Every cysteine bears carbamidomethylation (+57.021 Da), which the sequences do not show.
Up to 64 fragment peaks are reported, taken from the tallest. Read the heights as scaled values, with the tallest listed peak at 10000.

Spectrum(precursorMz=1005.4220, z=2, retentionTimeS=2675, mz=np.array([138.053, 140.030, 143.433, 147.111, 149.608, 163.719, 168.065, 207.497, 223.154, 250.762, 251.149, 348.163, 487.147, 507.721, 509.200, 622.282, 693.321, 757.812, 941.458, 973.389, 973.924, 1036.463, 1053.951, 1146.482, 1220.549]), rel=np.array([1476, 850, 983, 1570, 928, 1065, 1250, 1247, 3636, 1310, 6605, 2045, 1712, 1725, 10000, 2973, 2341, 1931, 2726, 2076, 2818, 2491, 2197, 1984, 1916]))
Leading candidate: HLDACETM[+15.9949]GNATAICSDK (high)
Precursor error: +0.3 ppm | Bonds covered: 6 of 17 | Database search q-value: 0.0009 | Observed mass: 2008.829 Da
Identified fragments: 147.111 is y1; 509.200 is y4; 622.282 is y5; 693.321 is y6; 1036.463 is y10; 251.149 is b2; 1220.549 is y12-CH4SO; 348.163 is b3-H2O; 223.154 is a2

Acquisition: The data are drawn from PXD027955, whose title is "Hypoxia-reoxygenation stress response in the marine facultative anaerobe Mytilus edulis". Organism(s): Mytilus edulis. Recorded for this sample: material: digestive gland mitochondria; extract: phosphoprotein enrichment; treatment: normoxic control. Protein cleavage by trypsin. Mass spectrometer: Q Exactive.